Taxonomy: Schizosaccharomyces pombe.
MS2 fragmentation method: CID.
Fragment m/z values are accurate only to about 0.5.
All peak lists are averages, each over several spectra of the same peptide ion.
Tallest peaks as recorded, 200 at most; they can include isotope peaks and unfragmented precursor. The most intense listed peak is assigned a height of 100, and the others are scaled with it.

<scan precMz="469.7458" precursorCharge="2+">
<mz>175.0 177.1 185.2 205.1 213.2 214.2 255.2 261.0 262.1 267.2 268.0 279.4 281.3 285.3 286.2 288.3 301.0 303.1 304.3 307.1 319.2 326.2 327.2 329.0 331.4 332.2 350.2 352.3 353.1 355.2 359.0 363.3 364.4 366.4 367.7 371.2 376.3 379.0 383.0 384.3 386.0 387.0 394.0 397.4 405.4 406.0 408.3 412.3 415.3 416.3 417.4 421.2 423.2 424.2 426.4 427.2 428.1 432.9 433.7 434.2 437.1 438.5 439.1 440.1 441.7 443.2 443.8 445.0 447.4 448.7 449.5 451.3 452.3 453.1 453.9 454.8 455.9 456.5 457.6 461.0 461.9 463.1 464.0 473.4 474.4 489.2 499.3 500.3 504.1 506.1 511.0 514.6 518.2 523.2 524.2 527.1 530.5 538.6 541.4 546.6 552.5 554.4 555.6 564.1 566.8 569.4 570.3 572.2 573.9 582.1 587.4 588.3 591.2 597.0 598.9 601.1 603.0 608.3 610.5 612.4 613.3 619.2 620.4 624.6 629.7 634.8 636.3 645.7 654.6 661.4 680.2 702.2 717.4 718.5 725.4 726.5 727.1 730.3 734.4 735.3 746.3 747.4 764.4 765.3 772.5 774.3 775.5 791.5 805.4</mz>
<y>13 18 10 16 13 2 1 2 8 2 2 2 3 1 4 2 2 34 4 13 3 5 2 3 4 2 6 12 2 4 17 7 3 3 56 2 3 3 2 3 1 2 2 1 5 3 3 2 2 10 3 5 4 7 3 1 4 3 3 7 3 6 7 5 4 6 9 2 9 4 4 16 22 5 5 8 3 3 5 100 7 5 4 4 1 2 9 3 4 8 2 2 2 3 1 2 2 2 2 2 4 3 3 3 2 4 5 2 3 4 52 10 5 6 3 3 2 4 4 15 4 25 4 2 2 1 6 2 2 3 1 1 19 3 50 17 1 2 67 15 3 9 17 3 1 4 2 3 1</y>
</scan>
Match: GFFNGIQR (high, 99%)
Elemental formula: C43H63N13O11
Explained intensity: 44%
From protein: DNA-directed RNA polymerase II subunit rpb1 (rpb1, P36594)
Location: 650-657
Organism: Schizosaccharomyces pombe
Order not shown by the fragments: G1-F2, N4-G5
Annotated peaks:
175.0,y1
177.1,a2
205.1,b2
303.1,y2
352.3,b3
353.1,b3 M+1
367.7,y6++
416.3,y3
417.4,y3 M+1
461.0,prec-H2O++
523.2,b5
524.2,b5 M+1
587.4,y5
588.3,y5 M+1
636.3,b6
717.4,y6-NH3
718.5,y6-NH3 M+1
734.4,y6
735.3,y6 M+1
747.4,b7-NH3
764.4,b7
765.3,b7 M+1